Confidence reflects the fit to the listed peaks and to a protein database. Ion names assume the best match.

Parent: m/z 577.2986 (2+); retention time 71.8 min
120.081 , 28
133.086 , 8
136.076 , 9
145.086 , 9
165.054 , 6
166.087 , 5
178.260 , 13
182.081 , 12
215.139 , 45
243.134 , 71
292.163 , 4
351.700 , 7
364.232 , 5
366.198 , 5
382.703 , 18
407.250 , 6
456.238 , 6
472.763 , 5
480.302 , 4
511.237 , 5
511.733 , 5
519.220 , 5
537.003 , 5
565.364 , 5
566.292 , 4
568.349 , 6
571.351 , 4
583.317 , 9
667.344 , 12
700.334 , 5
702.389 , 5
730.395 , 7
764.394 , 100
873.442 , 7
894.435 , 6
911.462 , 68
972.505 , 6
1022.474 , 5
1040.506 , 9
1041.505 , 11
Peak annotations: 182.081 (y1) | 566.292 (y4) | 667.344 (y5) | 764.394 (y6) | 382.703 (y6^2) | 911.462 (y7) | 456.238 (y7^2) | 1040.506 (y8) | 243.134 (b2) | 873.442 (b7) | 972.505 (b8) | 894.435 (y7-17) | 215.139 (a2) | 583.317 (internal-PTREV) | 120.081 (immonium F) | 136.076 (immonium Y) | 1041.505 (y8 isotope)
Best match: LEFPTREVY, firm
Mods: none
Elemental formula: C54H80N12O16
Theoretical neutral mass: 1152.5815 Da
Backbone bonds with an ion: 7 of 8
Source protein: Dedicator of cytokinesis protein 8 (DOCK8, Q8NF50)
Protein positions: 545-553
Protein's organism: Homo sapiens
Measured neutral mass: 1152.583 Da

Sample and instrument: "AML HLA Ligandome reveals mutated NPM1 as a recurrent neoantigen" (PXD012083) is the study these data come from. organism=Homo sapiens. Sample conditions: clinical group: acute myeloid leukemia; extract: HLA-bound peptides (immunoprecipitation). The peptides were measured without protease digestion. Note that fragmentation was by HCD.